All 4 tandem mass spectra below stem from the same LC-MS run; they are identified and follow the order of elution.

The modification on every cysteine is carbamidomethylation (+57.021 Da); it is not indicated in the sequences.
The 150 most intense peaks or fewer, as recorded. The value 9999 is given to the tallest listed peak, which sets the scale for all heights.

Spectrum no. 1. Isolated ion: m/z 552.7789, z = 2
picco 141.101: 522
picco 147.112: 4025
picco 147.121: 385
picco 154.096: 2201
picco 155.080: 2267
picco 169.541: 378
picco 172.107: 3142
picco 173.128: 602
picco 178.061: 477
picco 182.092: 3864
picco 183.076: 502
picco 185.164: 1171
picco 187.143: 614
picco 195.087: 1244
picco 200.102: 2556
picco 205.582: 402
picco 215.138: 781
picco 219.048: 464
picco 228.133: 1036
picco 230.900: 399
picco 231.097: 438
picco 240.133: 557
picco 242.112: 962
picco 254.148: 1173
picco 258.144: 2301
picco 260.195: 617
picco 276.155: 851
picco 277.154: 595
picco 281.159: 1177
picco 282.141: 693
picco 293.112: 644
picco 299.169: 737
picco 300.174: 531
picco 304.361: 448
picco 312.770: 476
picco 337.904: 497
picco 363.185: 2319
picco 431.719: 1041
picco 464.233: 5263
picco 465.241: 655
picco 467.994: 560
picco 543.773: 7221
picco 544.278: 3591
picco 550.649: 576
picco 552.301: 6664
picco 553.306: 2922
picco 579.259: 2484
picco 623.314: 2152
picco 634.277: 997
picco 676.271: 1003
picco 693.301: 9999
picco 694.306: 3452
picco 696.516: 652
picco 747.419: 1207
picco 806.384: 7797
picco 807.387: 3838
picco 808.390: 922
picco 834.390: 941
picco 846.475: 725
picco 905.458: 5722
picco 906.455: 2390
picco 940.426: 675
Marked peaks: 147.112 = y1, 172.107 = a2, 182.092 = b2-H2O, 183.076 = b2-NH3, 200.102 = b2, 228.133 = internal IN, 258.144 = y2-H2O, 276.155 = y2, 281.159 = b3-H2O, 282.141 = b3-NH3, 299.169 = b3, 363.185 = y3, 464.233 = y4, 465.241 = y4 M+1, 543.773 = parent-H2O++, 544.278 = parent-H2O++ M+1, 579.259 = y5, 623.314 = b6-H2O, 676.271 = y6-NH3, 693.301 = y6, 694.306 = y6 M+1, 806.384 = y7, 807.387 = y7 M+1, 808.390 = y7 M+2, 905.458 = y8, 906.455 = y8 M+1, 940.426 = b9-H2O
Potential peptides:
1) QAVINDTSEK	99%
Calculated mass: 1103.5459 Da
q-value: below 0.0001
Protein match: UvrABC system protein C (uvrC, Q6MKS2)
Residues the ladder does not order: Q1-A2

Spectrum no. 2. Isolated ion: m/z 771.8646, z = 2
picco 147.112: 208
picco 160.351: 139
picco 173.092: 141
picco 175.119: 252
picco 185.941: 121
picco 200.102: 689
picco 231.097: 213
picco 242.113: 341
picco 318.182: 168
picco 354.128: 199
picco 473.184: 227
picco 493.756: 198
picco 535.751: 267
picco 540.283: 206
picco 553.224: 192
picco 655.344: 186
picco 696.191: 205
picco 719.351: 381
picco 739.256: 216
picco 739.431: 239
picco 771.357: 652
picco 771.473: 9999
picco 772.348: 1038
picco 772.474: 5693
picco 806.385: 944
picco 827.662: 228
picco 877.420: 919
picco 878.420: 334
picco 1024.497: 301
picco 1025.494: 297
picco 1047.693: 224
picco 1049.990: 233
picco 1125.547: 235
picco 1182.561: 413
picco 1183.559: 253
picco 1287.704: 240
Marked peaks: 173.092 = internal AT, 175.119 = y1, 242.113 = b3-H2O, 719.351 = y7, 806.385 = y8, 877.420 = y9, 878.420 = y9 M+1, 1024.497 = y10, 1025.494 = y10 M+1, 1125.547 = y11, 1182.561 = y12, 1183.559 = y12 M+1
Potential peptides:
1) TSATGTFASGPGTMTR	90%
Calculated mass: 1541.7144 Da
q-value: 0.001
Protein match: Protein kinase domain-containing protein (B9G79_03640, A0A1Z3N5I6)
Residues the ladder does not order: T1-T4, G10-T15

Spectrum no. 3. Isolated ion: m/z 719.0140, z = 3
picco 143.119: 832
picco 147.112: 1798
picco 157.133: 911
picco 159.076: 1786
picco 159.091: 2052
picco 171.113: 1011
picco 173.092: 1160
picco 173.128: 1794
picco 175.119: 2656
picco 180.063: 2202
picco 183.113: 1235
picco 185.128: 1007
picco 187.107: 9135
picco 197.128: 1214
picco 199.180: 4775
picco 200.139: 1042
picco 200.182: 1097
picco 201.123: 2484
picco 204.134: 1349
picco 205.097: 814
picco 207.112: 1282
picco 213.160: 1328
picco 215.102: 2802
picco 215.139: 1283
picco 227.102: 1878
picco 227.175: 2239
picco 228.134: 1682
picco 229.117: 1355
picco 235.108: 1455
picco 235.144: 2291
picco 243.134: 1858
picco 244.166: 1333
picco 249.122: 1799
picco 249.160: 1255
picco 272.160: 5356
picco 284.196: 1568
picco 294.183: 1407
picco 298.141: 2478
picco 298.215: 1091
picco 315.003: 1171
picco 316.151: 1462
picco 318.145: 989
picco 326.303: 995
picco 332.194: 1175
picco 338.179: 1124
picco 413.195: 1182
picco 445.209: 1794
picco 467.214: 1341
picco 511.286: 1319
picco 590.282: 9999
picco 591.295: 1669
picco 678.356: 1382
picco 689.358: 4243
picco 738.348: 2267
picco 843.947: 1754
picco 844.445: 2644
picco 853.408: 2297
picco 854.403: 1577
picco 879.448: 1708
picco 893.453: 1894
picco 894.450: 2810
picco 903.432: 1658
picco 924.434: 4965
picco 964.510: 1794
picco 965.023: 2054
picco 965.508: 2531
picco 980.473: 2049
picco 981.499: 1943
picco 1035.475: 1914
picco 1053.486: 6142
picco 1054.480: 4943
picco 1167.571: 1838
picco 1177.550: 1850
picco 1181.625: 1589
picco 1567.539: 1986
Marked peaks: 147.112 = y1, 187.107 = a2, 204.134 = y2, 215.102 = b2, 298.141 = b3-H2O, 316.151 = b3, 332.194 = y4, 445.209 = b4-H2O, 590.282 = y7, 689.358 = y8, 738.348 = y16-NH3++, 893.453 = y10, 980.473 = y11
Potential peptides:
1) DVTFSLPEGQTSGFVGSNGAGK	90%
Calculated mass: 2154.0229 Da
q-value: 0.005
Protein match: Phosphonate ABC transporter ATP-binding protein (B9G79_14215, A0A1Z3NB12)
Residues the ladder does not order: D1-V2, F4-T11, G13-F14, G16-N18, G19-A20
Probable co-eluting peptide: SALIEATDSFRDL (2+), giving 159.076 = b2, 272.160 = b3, 853.408 = y7, 924.434 = y8, 1053.486 = y9

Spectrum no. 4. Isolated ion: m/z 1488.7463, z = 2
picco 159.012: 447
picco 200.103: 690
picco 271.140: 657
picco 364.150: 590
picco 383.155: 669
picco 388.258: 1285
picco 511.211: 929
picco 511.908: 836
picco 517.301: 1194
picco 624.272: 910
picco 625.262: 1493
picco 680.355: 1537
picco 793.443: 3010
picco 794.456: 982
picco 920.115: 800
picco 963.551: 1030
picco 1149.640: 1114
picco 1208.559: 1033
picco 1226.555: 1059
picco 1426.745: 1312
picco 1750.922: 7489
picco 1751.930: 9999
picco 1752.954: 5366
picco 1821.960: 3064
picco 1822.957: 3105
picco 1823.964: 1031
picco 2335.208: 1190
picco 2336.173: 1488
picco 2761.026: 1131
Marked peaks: 200.103 = b2, 271.140 = b3, 364.150 = internal YEA, 388.258 = y4, 511.211 = b5-NH3, 517.301 = y5, 624.272 = b6-H2O, 625.262 = b6-NH3, 680.355 = y6, 793.443 = y7, 963.551 = y9, 1208.559 = b12-H2O, 1226.555 = b12, 1426.745 = y13, 1750.922 = y16, 1751.930 = y16 M+1, 1821.960 = y17, 1822.957 = y17 M+1, 1823.964 = y17 M+2, 2335.208 = y22
Potential peptides:
1) QAAQENPTDSLAPNLMFNAAVLYEALGK	90%
Calculated mass: 2975.4699 Da
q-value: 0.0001
Protein match: Adventurous gliding motility protein U (B9G79_14345, A0A1Z3NB59)
Residues the ladder does not order: Q1-A2, Q4-N6, P7-L11, P13-L15, M16-A19, A20-V21, A25-K28

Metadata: Conditions of this sample: organism: Bdellovibrio bacteriovorus; material: cells; extract: whole cell extract; method: Q Exactive, HCD, 120 min gradient. Cleavage enzyme: trypsin. Precursors were fragmented using HCD.